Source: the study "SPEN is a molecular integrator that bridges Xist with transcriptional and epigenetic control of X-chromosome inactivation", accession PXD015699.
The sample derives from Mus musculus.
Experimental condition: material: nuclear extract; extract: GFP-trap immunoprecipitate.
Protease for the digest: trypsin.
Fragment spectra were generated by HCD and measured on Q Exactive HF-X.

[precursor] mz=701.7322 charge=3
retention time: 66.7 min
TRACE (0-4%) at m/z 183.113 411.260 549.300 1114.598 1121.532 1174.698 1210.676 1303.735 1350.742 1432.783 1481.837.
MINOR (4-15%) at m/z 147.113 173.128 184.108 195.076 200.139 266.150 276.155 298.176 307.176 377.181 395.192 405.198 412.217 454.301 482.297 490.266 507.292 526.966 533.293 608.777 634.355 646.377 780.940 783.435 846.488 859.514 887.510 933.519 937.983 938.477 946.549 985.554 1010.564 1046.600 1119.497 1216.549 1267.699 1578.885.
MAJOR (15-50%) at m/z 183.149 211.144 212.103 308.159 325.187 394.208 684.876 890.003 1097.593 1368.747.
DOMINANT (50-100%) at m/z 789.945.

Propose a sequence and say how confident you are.
NPLSLPLTGLSNLHLKEEK
Estimated confidence: near certain, 99%

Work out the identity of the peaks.
147.11 [y1]; 183.15 [internal PL-CO]; 184.11 [a2]; 195.08 [b2-NH3]; 211.14 [internal PL]; 212.10 [b2]; 276.16 [y2]; 298.18 [internal PLS]; 307.18 [b3-H2O]; 308.16 [b3-NH3]; 325.19 [b3]; 394.21 [b4-H2O]; 395.19 [b4-NH3]; 405.20 [y3]; 411.26 [internal PLSL]; 412.22 [b4]; 482.30 [internal PLTGL]; 507.29 [b5-H2O]; 533.29 [y4]; 549.30 [y9++]; 634.36 [y11++]; 646.38 [y5]; 684.88 [y12++]; 780.94 [y14-H2O++]; 783.44 [y6]; 789.95 [y14++]; 846.49 [y15++]; 890.00 [y16++]; 946.55 [y17++]; 1010.56 [y8]; 1097.59 [y9]; 1210.68 [y10]; 1267.70 [y11]; 1303.74 [b13-NH3]; 1350.74 [y12-H2O]; 1368.75 [y12]; 1481.84 [y13]; 1578.89 [y14]